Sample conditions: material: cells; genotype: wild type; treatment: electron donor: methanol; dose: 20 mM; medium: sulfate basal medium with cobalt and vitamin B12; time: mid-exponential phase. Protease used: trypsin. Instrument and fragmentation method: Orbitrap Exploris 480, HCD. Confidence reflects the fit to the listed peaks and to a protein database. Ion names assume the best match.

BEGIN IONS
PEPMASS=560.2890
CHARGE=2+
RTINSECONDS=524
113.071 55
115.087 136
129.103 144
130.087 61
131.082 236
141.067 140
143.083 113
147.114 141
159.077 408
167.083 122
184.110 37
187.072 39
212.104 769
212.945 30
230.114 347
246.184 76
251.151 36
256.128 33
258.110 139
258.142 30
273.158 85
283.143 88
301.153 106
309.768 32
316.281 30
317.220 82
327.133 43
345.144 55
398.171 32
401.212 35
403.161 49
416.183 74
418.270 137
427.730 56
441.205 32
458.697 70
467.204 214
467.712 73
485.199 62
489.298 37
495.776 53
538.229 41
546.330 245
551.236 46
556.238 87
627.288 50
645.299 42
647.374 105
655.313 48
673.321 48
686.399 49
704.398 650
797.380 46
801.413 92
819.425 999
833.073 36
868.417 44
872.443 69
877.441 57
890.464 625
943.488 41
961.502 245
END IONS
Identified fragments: 147.114 [y1 +K], 246.184 [y2 +V], 317.220 [y3 +A], 418.270 [y4 +T], 546.330 [y6 +GA], 647.374 [y7 +T], 704.398 [y8 +G], 819.425 [y9 +D], 890.464 [y10 +A], 961.502 [y11 +A], 159.077 [b2 +AS], 230.114 [b3 +A], 301.153 [b4 +A], 416.183 [b5 +D], 129.103 [y1-H2O], 130.087 [y1-NH3], 801.413 [y9-H2O], 401.212 [y9-H2O^2], 872.443 [y10-H2O], 943.488 [y11-H2O], 141.067 [b2-H2O], 212.104 [b3-H2O], 283.143 [b4-H2O], 398.171 [b5-H2O], 556.238 [b7-H2O], 131.082 [a2], 273.158 [a4], 115.087 [AA-CO internal], 143.083 [AA internal], 187.072 [AD internal], 258.110 [AAD internal], 345.144 [SAAD internal]
Candidate peptides:
1. ASAADGTGATAVK: 99%
PTMs: none
Precursor mass error: +6.0 ppm
Matched intensity: 80%
Bond coverage: 10 of 12
From protein: [FeFe] hydrogenase H-cluster maturation GTPase HydF (hydF, A0A4P6HGB8)
Measured neutral mass: 1118.563 Da
Residues the ladder does not order: A1-S2, G8-A9